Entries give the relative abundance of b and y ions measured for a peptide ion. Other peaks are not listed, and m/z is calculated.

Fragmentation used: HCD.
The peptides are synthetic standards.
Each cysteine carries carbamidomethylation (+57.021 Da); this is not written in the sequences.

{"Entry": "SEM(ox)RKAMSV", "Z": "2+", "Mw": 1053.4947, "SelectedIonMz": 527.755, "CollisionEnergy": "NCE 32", "masses": [118.086, 205.118, 217.082, 324.660, 336.159, 360.179, 419.717, 425.699, 469.215, 484.239, 520.218, 535.291, 648.313, 719.350, 838.427, 850.391, 937.423], "heights": [18, 100, 42, 4, 15, 33, 42, 52, 38, 13, 10, 6, 22, 44, 13, 55, 6], "ion": ["y1", "y2", "b2", "b5^2", "y3", "b6^2", "y7^2", "b7^2", "b8^2", "y8^2", "b4", "y5", "b5", "b6", "y7", "b7", "b8"]}

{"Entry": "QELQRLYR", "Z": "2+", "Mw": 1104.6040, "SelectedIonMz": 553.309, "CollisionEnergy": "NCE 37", "masses": [175.119, 258.108, 304.187, 338.182, 368.217, 371.193, 384.722, 424.759, 451.266, 466.253, 489.280, 499.251, 655.352, 735.426, 768.436, 848.510, 931.500], "heights": [100, 23, 2, 22, 6, 10, 2, 55, 30, 5, 7, 2, 10, 3, 11, 4, 19], "ion": ["y1", "b2", "y4^2", "y2", "y5^2", "b3", "b6^2", "y6^2", "y3", "b7^2", "y7^2", "b4", "b5", "y5", "b6", "y6", "b7"]}

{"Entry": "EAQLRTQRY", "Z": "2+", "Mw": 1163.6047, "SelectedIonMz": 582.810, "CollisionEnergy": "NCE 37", "masses": [182.081, 201.087, 329.146, 338.182, 466.241, 492.273, 518.288, 567.289, 598.331, 827.437], "heights": [54, 25, 50, 24, 36, 94, 100, 70, 35, 27], "ion": ["y1", "b2", "b3", "y2", "y3", "b8^2", "y8^2", "y4", "b5", "b7"]}

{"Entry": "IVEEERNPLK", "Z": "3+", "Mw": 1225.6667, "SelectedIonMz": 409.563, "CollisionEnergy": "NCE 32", "masses": [147.113, 213.160, 260.197, 314.200, 357.250, 378.722, 435.719, 443.243, 471.293, 507.764, 557.299, 627.394, 756.436, 870.432, 885.479, 967.484, 1014.521], "heights": [79, 23, 7, 3, 21, 13, 3, 18, 4, 90, 100, 12, 21, 10, 44, 24, 25], "ion": ["y1", "b2", "y2", "y5^2", "y3", "y6^2", "b7^2", "y7^2", "y4", "y8^2", "y9^2", "y5", "y6", "b7", "y7", "b8", "y8"]}

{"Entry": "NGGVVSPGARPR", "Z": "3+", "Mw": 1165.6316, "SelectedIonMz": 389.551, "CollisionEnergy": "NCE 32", "masses": [172.072, 175.119, 229.093, 272.172, 278.669, 327.196, 328.162, 370.712, 420.246, 428.273, 469.780, 498.291, 526.802, 556.331, 653.384, 740.416, 839.485], "heights": [22, 7, 15, 8, 1, 68, 1, 100, 81, 1, 23, 19, 21, 6, 25, 17, 3], "ion": ["b2", "y1", "b3", "y2", "y5^2", "y6^2", "b4", "y7^2", "y8^2", "y3", "y9^2", "y10^2", "y11^2", "y5", "y6", "y7", "y8"]}